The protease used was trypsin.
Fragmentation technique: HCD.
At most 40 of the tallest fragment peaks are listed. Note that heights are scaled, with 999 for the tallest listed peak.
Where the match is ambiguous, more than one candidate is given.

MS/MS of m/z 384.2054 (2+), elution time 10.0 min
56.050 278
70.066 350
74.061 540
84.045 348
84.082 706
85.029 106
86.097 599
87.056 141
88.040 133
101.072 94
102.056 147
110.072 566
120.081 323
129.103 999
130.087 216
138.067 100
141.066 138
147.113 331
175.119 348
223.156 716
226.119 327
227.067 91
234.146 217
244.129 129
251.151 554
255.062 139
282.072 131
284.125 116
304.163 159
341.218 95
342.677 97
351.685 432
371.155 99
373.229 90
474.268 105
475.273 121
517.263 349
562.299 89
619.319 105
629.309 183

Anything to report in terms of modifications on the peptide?
None.

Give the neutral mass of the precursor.
It comes to 766.396 Da, via (m/z − 1.00728) × 2.

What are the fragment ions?
147.113 → y1
234.146 → y2
517.263 → y5
251.151 → b2
129.103 → y1-H2O
130.087 → y1-NH3
223.156 → a2
284.125 → internal PGE
371.155 → internal PGES
70.066 → imm. P
84.045 → imm. E-H2O
84.082 → imm. K-NH3
86.097 → imm. L/I
102.056 → imm. E
110.072 → imm. H

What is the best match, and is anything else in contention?
HLPGESK - 85%

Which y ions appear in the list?
y1, y2 and y5.

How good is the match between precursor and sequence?
By calculation the m/z is 384.2060, which means an error of -1.4 ppm.